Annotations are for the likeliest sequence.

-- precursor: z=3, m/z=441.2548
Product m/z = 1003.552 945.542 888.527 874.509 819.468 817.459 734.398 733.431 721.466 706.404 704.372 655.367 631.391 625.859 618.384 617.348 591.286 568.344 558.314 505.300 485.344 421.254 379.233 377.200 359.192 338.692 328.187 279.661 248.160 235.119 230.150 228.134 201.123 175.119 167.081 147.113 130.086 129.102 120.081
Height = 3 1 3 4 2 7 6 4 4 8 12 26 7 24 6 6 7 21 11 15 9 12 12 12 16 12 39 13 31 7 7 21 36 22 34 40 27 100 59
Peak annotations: {"129.102": "y1-H2O", "120.081": "imm F", "147.113": "y1", "248.160": "y2", "130.086": "y1-NH3", "625.859": "y10++", "568.344": "y9++", "359.192": "y3-H2O", "505.300": "y4", "704.372": "b6", "377.200": "y3", "379.233": "y9+++", "591.286": "b5", "817.459": "b7", "230.150": "y2-H2O", "618.384": "y5", "617.348": "y10-NH3++", "945.542": "b8"}
Suggested sequence: ADFRTLLKETK
Conf.: near certain, 99%
Molecular formula: C59H100N16O18; Calculated monoisotopic mass: 1320.7402 Da; Matched intensity: 59%; Protein's organism: Mus musculus; Measured neutral mass: 1320.743 Da; Residues the ladder does not order: F3-T5

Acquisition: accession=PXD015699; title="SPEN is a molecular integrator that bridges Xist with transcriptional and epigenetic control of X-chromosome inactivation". Derived from Mus musculus. The sample: material: nuclear extract; extract: GFP-trap immunoprecipitate. Protease used: trypsin. Fragmentation: HCD; instrument: Q Exactive HF-X.